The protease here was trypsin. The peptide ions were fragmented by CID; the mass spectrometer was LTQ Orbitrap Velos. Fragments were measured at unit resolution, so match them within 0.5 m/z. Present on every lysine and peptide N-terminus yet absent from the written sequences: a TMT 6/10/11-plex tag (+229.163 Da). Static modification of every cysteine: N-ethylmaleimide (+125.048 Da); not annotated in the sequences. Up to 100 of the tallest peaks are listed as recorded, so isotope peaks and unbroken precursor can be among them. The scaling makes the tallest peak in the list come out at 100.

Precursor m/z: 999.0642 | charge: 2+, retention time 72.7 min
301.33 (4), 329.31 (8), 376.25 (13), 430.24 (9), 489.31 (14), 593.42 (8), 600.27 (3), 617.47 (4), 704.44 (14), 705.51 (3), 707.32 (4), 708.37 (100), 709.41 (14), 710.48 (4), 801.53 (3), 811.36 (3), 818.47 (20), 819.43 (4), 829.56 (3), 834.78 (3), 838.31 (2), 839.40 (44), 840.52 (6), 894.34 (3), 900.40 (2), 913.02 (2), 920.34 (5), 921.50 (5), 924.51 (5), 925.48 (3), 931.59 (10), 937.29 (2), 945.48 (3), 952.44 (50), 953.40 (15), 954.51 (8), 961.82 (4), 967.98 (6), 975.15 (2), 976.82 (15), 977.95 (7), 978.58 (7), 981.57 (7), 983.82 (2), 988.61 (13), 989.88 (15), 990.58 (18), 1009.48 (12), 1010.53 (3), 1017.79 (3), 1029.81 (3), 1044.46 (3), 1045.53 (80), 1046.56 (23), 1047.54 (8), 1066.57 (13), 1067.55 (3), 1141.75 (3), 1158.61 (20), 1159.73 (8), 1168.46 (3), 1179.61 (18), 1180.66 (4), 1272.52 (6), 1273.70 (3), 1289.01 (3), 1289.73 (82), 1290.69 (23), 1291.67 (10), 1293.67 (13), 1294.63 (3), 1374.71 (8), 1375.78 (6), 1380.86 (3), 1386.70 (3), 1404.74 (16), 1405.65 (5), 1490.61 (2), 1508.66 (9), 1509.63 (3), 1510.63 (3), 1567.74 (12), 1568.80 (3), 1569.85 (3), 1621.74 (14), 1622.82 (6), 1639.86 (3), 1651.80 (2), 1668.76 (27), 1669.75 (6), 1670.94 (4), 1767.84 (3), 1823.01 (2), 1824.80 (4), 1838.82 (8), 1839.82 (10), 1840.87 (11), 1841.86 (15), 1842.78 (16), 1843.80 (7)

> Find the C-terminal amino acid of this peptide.
Lysine, written K.

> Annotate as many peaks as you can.
mz,ion
708.37,b4
1289.73,y10
1045.53,y8
952.44,b6
839.40,b5
1668.76,y13
1290.69,y10+i
1046.56,y8+i
1158.61,y9
818.47,y5
1179.61,b9
1404.74,y11
989.88,p-H2O^2
953.40,b6+i
1621.74,b13
709.41,b4+i
489.31,y2
704.44,y4
1066.57,b8
988.61,y7
376.25,y1
1293.67,b10
1009.48,b7
1567.74,y12
931.59,y6
1508.66,b12
430.24,b2
329.31,b1
1159.73,y9+i
593.42,b3
981.57,a7
840.52,b5+i
1622.82,b13+i
1669.75,y13+i
1405.65,y11+i
924.51,a6
301.33,a1
819.43,y5+i
1180.66,b9+i
617.47,y3
705.51,y4+i
801.53,y5-NH3
1568.80,y12+i
1509.63,b12+i
1141.75,y9-NH3
1294.63,b10+i
1067.55,b8+i
811.36,a5
1010.53,b7+i
1386.70,y11-H2O
600.27,y3-NH3
1651.80,y13-NH3

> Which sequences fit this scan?
VTYDMIGGLNSQLK
Confidence: near certain, 99%

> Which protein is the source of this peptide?
ATPase family gene 2 protein homolog A (Afg2a, Q3UMC0), residues 350 to 363.